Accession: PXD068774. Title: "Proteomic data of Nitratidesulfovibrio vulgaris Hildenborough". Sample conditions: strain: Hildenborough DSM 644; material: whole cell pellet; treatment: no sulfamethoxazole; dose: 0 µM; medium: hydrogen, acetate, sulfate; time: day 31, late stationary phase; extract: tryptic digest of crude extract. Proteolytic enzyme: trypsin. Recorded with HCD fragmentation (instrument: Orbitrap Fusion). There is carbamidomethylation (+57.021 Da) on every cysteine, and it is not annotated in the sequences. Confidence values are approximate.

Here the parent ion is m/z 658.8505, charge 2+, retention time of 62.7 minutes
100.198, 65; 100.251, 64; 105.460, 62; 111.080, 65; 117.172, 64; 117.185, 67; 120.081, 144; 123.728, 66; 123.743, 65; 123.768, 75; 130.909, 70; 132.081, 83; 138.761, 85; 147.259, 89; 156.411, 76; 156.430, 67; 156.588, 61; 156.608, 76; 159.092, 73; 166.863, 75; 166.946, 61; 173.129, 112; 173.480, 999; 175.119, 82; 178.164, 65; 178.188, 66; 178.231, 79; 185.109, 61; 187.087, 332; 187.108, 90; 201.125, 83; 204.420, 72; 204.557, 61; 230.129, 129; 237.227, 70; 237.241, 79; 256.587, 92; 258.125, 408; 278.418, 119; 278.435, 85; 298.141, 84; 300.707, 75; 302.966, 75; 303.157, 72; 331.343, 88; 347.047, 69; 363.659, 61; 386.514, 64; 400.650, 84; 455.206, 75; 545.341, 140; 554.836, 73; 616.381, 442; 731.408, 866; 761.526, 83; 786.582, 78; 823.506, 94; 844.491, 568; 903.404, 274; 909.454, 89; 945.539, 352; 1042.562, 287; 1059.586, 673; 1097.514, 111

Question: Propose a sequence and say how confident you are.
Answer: AWNTLDAVTVAR [very high, 99%]

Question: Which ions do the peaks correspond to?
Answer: y1 +R 175.119, y5 545.341, y6 +A 616.381, y7 +D 731.408, y8 +L 844.491, y9 +T 945.539, y10 +N 1059.586, b2 +AW 258.125, y10-NH3 1042.562, b4-H2O 455.206, a2 230.129, internal VT-CO 173.129, internal VT 201.125, imm W 159.092

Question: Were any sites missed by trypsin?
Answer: No site was missed.

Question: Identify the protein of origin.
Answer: DNA repair protein RadA (radA, Q72BP4), residues 29 to 40.

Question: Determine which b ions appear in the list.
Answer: b2.